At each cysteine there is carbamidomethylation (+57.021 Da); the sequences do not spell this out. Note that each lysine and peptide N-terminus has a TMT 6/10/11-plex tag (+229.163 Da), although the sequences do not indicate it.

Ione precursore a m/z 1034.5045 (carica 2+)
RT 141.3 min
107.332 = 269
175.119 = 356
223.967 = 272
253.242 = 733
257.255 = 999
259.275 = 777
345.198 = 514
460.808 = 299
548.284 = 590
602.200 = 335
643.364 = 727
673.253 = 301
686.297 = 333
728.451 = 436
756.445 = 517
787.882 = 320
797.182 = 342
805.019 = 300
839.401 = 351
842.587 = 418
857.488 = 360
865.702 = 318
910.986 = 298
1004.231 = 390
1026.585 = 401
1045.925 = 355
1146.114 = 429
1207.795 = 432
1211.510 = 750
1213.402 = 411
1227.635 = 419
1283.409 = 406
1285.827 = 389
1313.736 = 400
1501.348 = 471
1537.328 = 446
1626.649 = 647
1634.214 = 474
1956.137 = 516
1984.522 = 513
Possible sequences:
1. DIQGLTPCYNEPEFR (0.90)
Modifications: only the fixed ones
Share of listed intensity explained: 24%
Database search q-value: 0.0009
From protein: Uncharacterized protein (MGAL_10B007154, A0A8B6E653)
Location: 99-113
Taxon: Mytilus galloprovincialis
Precursor neutral mass: 2066.994 Da
Order not fixed by the main ion series: I2-G4, P7-E11, P12-F14
Labelled peaks: 175.119 -> y1+ | 548.284 -> y4+ | 1211.510 -> y9+ | 345.198 -> b1+ | 643.364 -> b4+ | 756.445 -> b5+ | 857.488 -> b6+ | 728.451 -> a5+

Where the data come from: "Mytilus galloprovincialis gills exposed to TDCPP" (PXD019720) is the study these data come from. The biological material was derived from Mytilus galloprovincialis. Mediterranean mussels were exposed for 7 and 28 days to seawater (control), an acetone solvent control, or 10 µg/L of the flame retardant TDCPP, and their gill proteomes were compared. Gill protein pools from the six treatments were labelled with TMT 6-plex, with one pool per treatment in each of three multiplexed experiments. Each experiment was split into eight high-pH reversed-phase fractions. Recorded for this sample: run type: fraction series; material: gills; mixed conditions: control, solvent control (acetone) and TDCPP 10 µg/L at 7 and 28 days; extract: high pH reversed-phase peptide fraction; fraction: fraction 3. Cleavage enzyme: trypsin. Acquisition instrument: LTQ Orbitrap Elite.